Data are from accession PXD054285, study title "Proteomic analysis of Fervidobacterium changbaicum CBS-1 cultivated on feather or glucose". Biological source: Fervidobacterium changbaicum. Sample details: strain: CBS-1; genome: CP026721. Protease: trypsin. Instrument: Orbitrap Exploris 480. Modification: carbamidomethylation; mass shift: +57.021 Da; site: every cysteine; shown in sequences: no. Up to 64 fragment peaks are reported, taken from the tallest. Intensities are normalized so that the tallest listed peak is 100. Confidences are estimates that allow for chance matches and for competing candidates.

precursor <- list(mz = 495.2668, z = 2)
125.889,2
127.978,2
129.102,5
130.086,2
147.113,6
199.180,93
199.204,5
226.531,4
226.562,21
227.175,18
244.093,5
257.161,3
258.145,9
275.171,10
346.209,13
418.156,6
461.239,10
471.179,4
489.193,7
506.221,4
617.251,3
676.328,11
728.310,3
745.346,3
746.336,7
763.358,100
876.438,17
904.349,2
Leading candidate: IISSQDAQK 99%
Modifications: none
Calculated monoisotopic mass: 988.5189 Da
Bonds covered: 7 of 8
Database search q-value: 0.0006
Protein match: Peptide ABC transporter substrate-binding protein (CBS1_06675, A0ABX5QSF3)
Precursor neutral mass: 988.519 Da
Order not fixed by the main ion series: S4-Q5
Labelled peaks:
763.358: y(7)
199.180: a(2)
227.175: b(2)
876.438: y(8)
346.209: y(3)
676.328: y(6)
461.239: y(4)
275.171: y(2)
258.145: y(2)-NH3
746.336: y(7)-NH3
418.156: internal-SSQD
147.113: y(1)
129.102: y(1)-H2O
244.093: internal-QD
257.161: y(2)-H2O
745.346: y(7)-H2O
130.086: y(1)-NH3